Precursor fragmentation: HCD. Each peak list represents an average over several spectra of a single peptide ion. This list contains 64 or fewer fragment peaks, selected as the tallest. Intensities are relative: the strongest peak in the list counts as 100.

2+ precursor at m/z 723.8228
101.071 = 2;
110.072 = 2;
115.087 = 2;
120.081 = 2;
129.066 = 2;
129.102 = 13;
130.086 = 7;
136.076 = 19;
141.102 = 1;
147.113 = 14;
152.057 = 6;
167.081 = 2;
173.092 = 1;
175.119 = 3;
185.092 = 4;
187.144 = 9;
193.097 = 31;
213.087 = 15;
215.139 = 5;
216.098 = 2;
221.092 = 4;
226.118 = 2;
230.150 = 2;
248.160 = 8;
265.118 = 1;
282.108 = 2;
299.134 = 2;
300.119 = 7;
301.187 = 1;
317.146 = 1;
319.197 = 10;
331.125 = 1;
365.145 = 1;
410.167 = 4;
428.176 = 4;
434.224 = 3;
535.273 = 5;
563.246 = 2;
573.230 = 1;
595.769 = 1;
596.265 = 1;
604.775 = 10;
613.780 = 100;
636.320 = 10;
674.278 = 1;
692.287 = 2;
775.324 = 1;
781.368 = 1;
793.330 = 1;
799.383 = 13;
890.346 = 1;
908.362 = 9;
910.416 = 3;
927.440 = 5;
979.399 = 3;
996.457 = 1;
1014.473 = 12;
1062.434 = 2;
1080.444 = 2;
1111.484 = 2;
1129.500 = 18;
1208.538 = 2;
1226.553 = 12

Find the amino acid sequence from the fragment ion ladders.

Precursor m/z = 723.8228, charge = 2+, neutral mass = 1445.631 Da.

y fragments, read from the C-terminus, starting with one water and one proton (19.018):
y1 147.113: +128.095 = K
y2 248.160: +101.047 = T
y3 319.197: +71.037 = A
y4 434.224: +115.027 = D
y5 535.273: +101.049 = T
y6 636.320: +101.047 = T
y7 799.383: +163.063 = Y
y8 927.440: +128.057 = Q
y9 1014.473: +87.033 = S
y10 1129.500: +115.027 = possibly D
y11 1226.553: +97.053 = P
From the last y ion to the whole peptide (MH+): 220.09 = a gap consistent with G + Y

These steps get as far as (220.09 Da)P(115.027 Da)SQYTTDATK, leaving the gaps open.

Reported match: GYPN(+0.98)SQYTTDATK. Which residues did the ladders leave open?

220.09: GY, 220.085 by calculation
115.027: N(+0.98), 115.027 by calculation
The whole peptide comes to 1445.631 Da, against 1445.631 measured.

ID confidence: 0.99
What each peak is:
- 613.780: y11++
- 193.097: a2
- 136.076: Y immonium
- 1129.500: y10
- 213.087: internal PN(+0.98)
- 147.113: y1
- 799.383: y7
- 129.102: y1-H2O
- 1226.553: y11
- 1014.473: y9
- 319.197: y3
- 604.775: y11-H2O++
- 636.320: y6
- 248.160: y2
- 130.086: y1-NH3
- 300.119: internal PN(+0.98)S
- 535.273: y5
- 927.440: y8
- 428.176: internal PN(+0.98)SQ
- 185.092: internal PN(+0.98)-CO
- 221.092: b2
- 434.224: y4
- 910.416: y8-NH3
- 216.098: internal SQ
- 230.150: y2-H2O
- 101.071: Q immonium
- 282.108: internal PN(+0.98)S-H2O
- 1111.484: y10-H2O
- 692.287: internal PN(+0.98)SQYT
- 1208.538: y11-H2O
- 265.118: internal YT
- 331.125: internal N(+0.98)SQ
- 173.092: internal AT
- 996.457: y9-H2O
- 301.187: y3-H2O
- 781.368: y7-H2O